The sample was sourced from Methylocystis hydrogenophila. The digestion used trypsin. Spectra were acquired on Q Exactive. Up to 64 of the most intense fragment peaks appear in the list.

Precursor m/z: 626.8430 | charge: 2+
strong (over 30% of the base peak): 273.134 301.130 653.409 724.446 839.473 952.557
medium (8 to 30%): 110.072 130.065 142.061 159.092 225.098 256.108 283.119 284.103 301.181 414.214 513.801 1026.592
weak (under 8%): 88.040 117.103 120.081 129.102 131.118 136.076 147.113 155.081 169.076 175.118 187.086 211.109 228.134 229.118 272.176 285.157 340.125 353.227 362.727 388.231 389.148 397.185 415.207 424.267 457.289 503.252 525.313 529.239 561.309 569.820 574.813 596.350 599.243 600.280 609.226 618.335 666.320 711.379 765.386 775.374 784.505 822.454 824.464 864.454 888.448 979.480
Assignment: NWIDAPVRPGK, high, 99%
Elemental formula: C57H89N17O15
Calculated monoisotopic mass: 1251.6724 Da
Precursor mass error: -0.8 ppm
Intensity explained: 69%
Bond coverage: 7 of 10
Neutral mass: 1251.671 Da
Stretches of unproven order: P6-V7, R8-G10
Ion assignments: 88.040 immonium D; 129.102 y1-H2O; 147.113 y1; 155.081 int. PG; 159.092 immonium W; 229.118 int. ID; 273.134 a2; 283.119 b2-H2O; 284.103 b2-NH3; 301.130 b2; 353.227 int. PVR; 362.727 y7++; 397.185 b3-NH3; 414.214 b3; 424.267 int. APVR; 457.289 y4; 529.239 b4; 561.309 y10-NH3++; 569.820 y10++; 600.280 b5; 618.335 precursor-NH3++; 653.409 y6; 724.446 y7; 822.454 y8-NH3; 839.473 y8; 952.557 y9